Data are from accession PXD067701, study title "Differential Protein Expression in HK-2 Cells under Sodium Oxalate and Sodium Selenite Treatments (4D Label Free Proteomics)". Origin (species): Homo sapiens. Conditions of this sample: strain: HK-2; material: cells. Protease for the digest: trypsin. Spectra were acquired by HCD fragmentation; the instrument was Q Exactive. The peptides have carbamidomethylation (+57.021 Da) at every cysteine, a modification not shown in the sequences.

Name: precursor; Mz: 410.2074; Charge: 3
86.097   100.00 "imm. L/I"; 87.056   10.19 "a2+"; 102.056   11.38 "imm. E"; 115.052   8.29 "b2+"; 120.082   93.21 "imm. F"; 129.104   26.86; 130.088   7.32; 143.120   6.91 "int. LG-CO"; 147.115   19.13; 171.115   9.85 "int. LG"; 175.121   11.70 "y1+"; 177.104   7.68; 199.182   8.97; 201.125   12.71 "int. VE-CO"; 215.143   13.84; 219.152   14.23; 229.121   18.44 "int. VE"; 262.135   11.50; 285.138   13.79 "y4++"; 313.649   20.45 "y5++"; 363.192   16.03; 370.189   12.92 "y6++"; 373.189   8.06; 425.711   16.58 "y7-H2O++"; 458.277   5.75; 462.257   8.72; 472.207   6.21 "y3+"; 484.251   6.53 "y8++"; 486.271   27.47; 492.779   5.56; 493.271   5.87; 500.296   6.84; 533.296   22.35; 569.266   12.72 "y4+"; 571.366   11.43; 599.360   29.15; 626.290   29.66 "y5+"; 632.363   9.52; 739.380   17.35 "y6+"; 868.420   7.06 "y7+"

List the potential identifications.
GGFVELGPCHR
Estimated probability: 99%
Alternative assignments: none found

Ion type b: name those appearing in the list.
b2.

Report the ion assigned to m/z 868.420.
m/z 868.420 is due to y7+, that is, the last 7 residues (ELGPCHR), charge 1+.